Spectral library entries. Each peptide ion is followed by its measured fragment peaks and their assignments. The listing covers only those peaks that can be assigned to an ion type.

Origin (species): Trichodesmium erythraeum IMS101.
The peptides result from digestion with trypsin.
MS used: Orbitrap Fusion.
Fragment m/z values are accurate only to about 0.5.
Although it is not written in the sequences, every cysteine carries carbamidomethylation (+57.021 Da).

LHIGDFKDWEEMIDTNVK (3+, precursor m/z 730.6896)
129.14 20% (y1-H2O)
147.07 17% (y1)
159.05 14% (imm(W))
223.13 32% (a2)
234.12 32% (b2-NH3)
251.11 100% (b2)
360.12 17% (y3)
364.22 22% (b3)
461.22 27% (y4)
576.31 25% (y5)
689.30 11% (y6)
745.39 14% (y12-H2O²⁺)
820.36 16% (y7)
914.40 14% (y15²⁺)
949.40 21% (y8)
1078.44 14% (y9)
1079.46 12% (y9+i)
1379.55 13% (y11)
1380.56 14% (y11+i)
ID confidence: 99%

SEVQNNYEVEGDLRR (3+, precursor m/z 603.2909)
175.12 24% (y1)
189.12 59% (a2)
217.13 85% (b2)
422.71 20% (y7²⁺)
427.20 11% (b4-NH3 or y3-NH3)
444.29 39% (y3 or b4)
568.77 34% (y9²⁺)
599.29 19% (y5-NH3)
616.35 17% (y5)
626.29 37% (y10²⁺)
682.83 37% (y11²⁺ or b12²⁺)
728.34 18% (y6-NH3)
730.34 18% (b13-H2O²⁺)
747.29 100% (y12²⁺)
796.83 79% (y13²⁺)
ID confidence: 99%